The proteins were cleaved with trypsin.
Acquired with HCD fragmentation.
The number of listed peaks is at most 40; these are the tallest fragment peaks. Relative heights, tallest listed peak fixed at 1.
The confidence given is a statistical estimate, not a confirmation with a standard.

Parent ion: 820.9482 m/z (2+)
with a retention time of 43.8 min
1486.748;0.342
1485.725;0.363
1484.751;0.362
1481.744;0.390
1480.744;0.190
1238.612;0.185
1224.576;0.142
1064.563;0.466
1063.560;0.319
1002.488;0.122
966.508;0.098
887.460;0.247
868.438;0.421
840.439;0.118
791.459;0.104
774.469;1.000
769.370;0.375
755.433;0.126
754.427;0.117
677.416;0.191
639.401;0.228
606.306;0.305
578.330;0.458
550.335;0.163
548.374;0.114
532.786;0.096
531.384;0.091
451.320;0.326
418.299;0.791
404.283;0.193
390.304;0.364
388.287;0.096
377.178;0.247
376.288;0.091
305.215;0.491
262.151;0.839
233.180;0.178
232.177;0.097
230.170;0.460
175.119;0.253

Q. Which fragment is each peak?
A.
451.320  y1
639.401  y3
754.427  y4
966.508  y6
1063.560  y7
418.299  b1
578.330  b2
887.460  b5
1002.488  b6
390.304  a1
550.335  a2
305.215  cleaved tag

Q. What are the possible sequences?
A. (tmtpro)-LC(cam)PPDDSTK(tmtpro)
Match confidence: confident, 99%

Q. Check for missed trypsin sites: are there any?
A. No, none.

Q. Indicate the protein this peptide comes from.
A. Regulator of nonsense transcripts 3B (UPF3B, Q9BZI7, Homo sapiens), residues 452 to 460.